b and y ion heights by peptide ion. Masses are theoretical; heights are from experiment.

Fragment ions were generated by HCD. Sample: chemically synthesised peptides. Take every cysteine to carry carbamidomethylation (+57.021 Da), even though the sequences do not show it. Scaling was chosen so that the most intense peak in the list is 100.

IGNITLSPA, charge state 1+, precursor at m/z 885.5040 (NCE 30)
171.113/11 (b(2));
187.108/52 (y(2));
274.140/30 (y(3));
285.156/100 (b(3));
398.240/25 (b(4));
499.287/43 (b(5));
612.372/35 (b(6));
699.404/32 (b(7))

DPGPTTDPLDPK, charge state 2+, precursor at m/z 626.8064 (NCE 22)
147.113/2 (y(1));
213.087/9 (b(2));
244.166/100 (y(2));
270.108/9 (b(3));
359.193/3 (y(3));
468.209/3 (b(5));
492.256/15 (y(9)^2);
520.767/32 (y(10)^2);
569.329/24 (y(5));
684.284/20 (b(7));
785.404/5 (y(7));
886.452/2 (y(8));
894.420/4 (b(9));
983.504/11 (y(9));
1009.447/66 (b(10));
1040.526/11 (y(10))

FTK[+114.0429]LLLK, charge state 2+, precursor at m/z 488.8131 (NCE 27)
147.113/66 (y(1));
249.123/42 (b(2));
260.197/47 (y(2));
364.755/7 (y(5)^2);
373.281/20 (y(3));
415.279/36 (y(6)^2);
486.365/33 (y(4));
491.261/12 (b(3));
604.345/12 (b(4));
717.429/24 (b(5));
728.503/100 (y(5));
829.551/60 (y(6))

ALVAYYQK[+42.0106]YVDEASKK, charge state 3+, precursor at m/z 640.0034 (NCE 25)
185.128/25 (b(2));
284.197/9 (b(3));
355.234/3 (b(4));
562.320/3 (y(5));
619.325/4 (y(10)^2);
677.346/2 (y(6));
700.856/19 (y(11)^2);
776.415/2 (y(7));
782.388/45 (y(12)^2);
809.419/2 (b(7));
817.907/84 (y(13)^2);
867.441/100 (y(14)^2);
923.983/2 (y(15)^2);
939.478/5 (y(8));
1109.584/3 (y(9));
1237.642/2 (y(10))

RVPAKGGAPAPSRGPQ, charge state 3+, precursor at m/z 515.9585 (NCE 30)
147.076/2 (y(1));
244.129/2 (y(2));
256.177/20 (b(2));
276.684/2 (b(5)^2);
301.151/1 (y(3));
305.195/3 (b(6)^2);
321.172/36 (y(6)^2);
333.706/5 (b(7)^2);
356.690/3 (y(7)^2);
369.224/28 (b(8)^2);
405.217/74 (y(8)^2);
417.751/13 (b(9)^2);
424.267/21 (b(4));
440.735/3 (y(9)^2);
453.269/32 (b(10)^2);
501.796/1 (b(11)^2);
544.284/5 (y(5));
552.362/15 (b(5));
561.804/1 (y(12)^2);
609.383/3 (b(6));
641.337/100 (y(6));
645.849/4 (y(14)^2);
651.873/1 (b(14)^2);
666.405/5 (b(7));
695.383/2 (y(15)^2);
712.374/21 (y(7));
737.442/50 (b(8));
809.426/79 (y(8));
880.464/2 (y(9));
905.532/3 (b(10));
937.485/3 (y(10));
994.506/5 (y(11))

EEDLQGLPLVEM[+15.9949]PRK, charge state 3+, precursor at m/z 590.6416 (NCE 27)
147.113/4 (y(1));
259.092/8 (b(2));
374.119/7 (b(3));
388.210/2 (y(6)^2);
400.267/5 (y(3));
444.752/1 (y(7)^2);
487.203/2 (b(4));
493.279/100 (y(8)^2);
547.302/5 (y(4));
549.821/9 (y(9)^2);
578.331/94 (y(10)^2);
642.361/40 (y(11)^2);
672.284/3 (b(6));
676.345/13 (y(5));
698.903/7 (y(12)^2);
756.416/17 (y(13)^2);
775.413/11 (y(6));
785.368/2 (b(7));
820.937/2 (y(14)^2);
888.497/3 (y(7));
985.550/31 (y(8));
1155.655/2 (y(10))

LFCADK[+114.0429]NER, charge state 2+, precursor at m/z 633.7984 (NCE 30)
175.119/8 (y(1));
261.160/16 (b(2));
304.162/5 (y(2));
418.204/7 (y(3));
421.190/9 (b(3));
423.707/1 (y(6)^2);
503.722/45 (y(7)^2);
577.256/25 (y(8)^2);
607.254/2 (b(5));
660.342/17 (y(4));
775.369/32 (y(5));
846.406/61 (y(6));
1006.437/100 (y(7));
1153.505/10 (y(8))

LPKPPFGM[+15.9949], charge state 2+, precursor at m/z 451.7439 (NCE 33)
166.053/12 (y(1));
211.144/3 (b(2));
223.075/10 (y(2));
339.239/2 (b(3));
370.143/2 (y(3));
395.202/39 (y(7)^2);
467.196/6 (y(4));
564.249/100 (y(5));
680.413/2 (b(6));
692.344/24 (y(6));
737.434/2 (b(7));
789.396/28 (y(7))

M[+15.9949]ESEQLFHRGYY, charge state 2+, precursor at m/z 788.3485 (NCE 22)
182.081/2 (y(1));
277.085/16 (b(2));
345.145/5 (y(2));
364.117/7 (b(3));
402.166/2 (y(3));
493.160/9 (b(4));
558.267/29 (y(4));
587.769/25 (b(9)^2);
606.793/3 (y(9)^2);
616.280/18 (b(10)^2);
621.218/11 (b(5));
650.309/36 (y(10)^2);
695.326/45 (y(5));
697.812/100 (b(11)^2);
714.831/2 (y(11)^2);
734.303/20 (b(6));
842.394/47 (y(6));
881.371/10 (b(7));
955.478/24 (y(7));
1018.430/13 (b(8));
1083.537/17 (y(8));
1212.580/8 (y(9));
1299.612/15 (y(10));
1428.654/2 (y(11))

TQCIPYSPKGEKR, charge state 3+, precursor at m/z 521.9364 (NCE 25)
175.119/2 (y(1));
230.114/32 (b(2));
303.214/4 (y(2));
357.716/2 (y(6)^2);
390.144/7 (b(3));
401.233/1 (y(7)^2);
503.228/3 (b(4));
531.291/54 (y(9)^2);
587.833/18 (y(10)^2);
667.848/100 (y(11)^2);
714.426/2 (y(6));
731.877/2 (y(12)^2);
1061.574/6 (y(9))

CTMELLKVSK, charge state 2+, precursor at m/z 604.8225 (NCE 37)
147.113/100 (y(1));
234.145/70 (y(2));
262.086/52 (b(2));
333.213/25 (y(3));
393.126/15 (b(3));
461.308/34 (y(4));
522.169/18 (b(4));
574.392/26 (y(5));
687.476/23 (y(6));
816.519/26 (y(7));
947.559/30 (y(8));
975.500/8 (b(8))

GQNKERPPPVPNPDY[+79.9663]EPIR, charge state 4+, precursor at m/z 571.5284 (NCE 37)
175.119/41 (y(1));
186.087/29 (b(2));
288.203/12 (y(2));
357.188/8 (b(6)^2);
385.256/57 (y(3));
405.714/19 (b(7)^2);
454.241/32 (b(8)^2);
471.253/7 (b(13)^3);
485.208/100 (y(7)^2);
502.767/32 (b(9)^2);
514.298/16 (y(4));
552.301/100 (b(10)^2);
600.828/11 (b(11)^2);
657.849/26 (b(12)^2);
713.369/22 (b(6));
757.328/62 (y(5));
872.355/75 (y(6));
969.408/82 (y(7));
1103.596/22 (b(10))

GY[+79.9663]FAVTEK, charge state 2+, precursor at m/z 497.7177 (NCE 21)
147.113/15 (y(1));
276.155/11 (y(2));
301.058/86 (b(2));
377.203/77 (y(3));
448.127/40 (b(3));
469.207/5 (y(7)^2);
476.271/40 (y(4));
519.164/51 (b(4));
547.309/50 (y(5));
618.232/32 (b(5));
694.377/100 (y(6));
719.280/5 (b(6));
848.323/5 (b(7))

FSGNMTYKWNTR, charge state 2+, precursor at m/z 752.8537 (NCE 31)
175.119/25 (y(1));
235.108/22 (b(2));
276.167/12 (y(2));
390.210/31 (y(3));
406.172/19 (b(4));
484.751/9 (y(7)^2);
537.213/9 (b(5));
550.271/19 (y(8)^2);
576.289/84 (y(4));
607.293/16 (y(9)^2);
635.803/53 (y(10)^2);
638.260/6 (b(6));
679.320/72 (y(11)^2);
704.384/50 (y(5));
801.324/3 (b(7));
867.447/69 (y(6));
968.495/100 (y(7));
1099.535/34 (y(8));
1115.498/6 (b(9));
1213.578/9 (y(9));
1270.600/22 (y(10));
1357.632/9 (y(11))